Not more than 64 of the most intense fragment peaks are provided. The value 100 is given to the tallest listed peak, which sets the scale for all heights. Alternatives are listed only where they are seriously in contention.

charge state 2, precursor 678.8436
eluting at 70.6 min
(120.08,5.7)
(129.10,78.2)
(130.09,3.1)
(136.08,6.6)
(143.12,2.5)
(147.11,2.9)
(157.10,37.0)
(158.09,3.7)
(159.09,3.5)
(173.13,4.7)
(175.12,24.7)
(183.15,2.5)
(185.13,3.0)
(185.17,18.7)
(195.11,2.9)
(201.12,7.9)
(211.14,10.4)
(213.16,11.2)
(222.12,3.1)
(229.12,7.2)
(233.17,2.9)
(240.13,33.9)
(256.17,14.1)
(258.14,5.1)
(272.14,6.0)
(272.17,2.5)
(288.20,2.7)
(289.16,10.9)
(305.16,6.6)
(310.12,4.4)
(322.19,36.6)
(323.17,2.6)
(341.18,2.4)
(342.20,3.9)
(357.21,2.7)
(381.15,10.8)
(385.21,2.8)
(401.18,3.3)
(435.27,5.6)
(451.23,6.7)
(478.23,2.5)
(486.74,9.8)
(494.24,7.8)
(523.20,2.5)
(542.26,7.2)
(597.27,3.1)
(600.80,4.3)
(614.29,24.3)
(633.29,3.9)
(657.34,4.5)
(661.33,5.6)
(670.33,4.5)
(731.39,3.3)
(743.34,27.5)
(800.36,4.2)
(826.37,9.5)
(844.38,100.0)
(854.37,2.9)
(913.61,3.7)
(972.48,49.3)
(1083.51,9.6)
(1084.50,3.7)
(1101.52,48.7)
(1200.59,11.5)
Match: [+43.0058]-LVEKTEYEFR
Reliability: near certain, 99%
Other candidates: none found
Modified residues: carbamylation on the N-terminus | Molecular formula: C61H93N15O20 | Mass error: +0.4 ppm | Intensity explained: 79% | From protein: Titin (TTN, Q8WZ42) | Protein positions: 29535-29544 | Taxon: Homo sapiens | Neutral mass: 1355.673 Da | Order not fixed by the main ion series: none
Assignments:
m/z 844.38: y6
m/z 129.10: a1
m/z 972.48: y7
m/z 1101.52: y8
m/z 157.10: b1
m/z 322.19: y2
m/z 240.13: internal EK-H2O
m/z 743.34: y5
m/z 175.12: y1
m/z 614.29: y4
m/z 256.17: b2
m/z 1200.59: y9
m/z 486.74: y7 2+
m/z 1083.51: y8-H2O
m/z 826.37: y6-H2O
m/z 201.12: internal VE-CO
m/z 229.12: internal VE
m/z 542.26: y8-H2O 2+
m/z 451.23: y3
m/z 305.16: y2-NH3
m/z 136.08: Y immonium
m/z 120.08: F immonium
m/z 258.14: internal EK
m/z 670.33: precursor-NH3 2+
m/z 600.80: y9 2+
m/z 1084.50: y8-NH3
m/z 158.09: y1-NH3
m/z 597.27: y4-NH3
m/z 385.21: b3
m/z 357.21: a3
m/z 478.23: y7-NH3 2+
m/z 523.20: internal TEYE

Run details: The sample was sourced from Homo sapiens. Recorded for this sample: clinical group: histologically normal; time: fetal; material: heart; extract: basic reversed-phase peptide fractionation; method: basic reversed-phase fractionation, LTQ Orbitrap Elite; fraction: 23. The protein sample was treated with trypsin for digestion. Fragmentation used: HCD.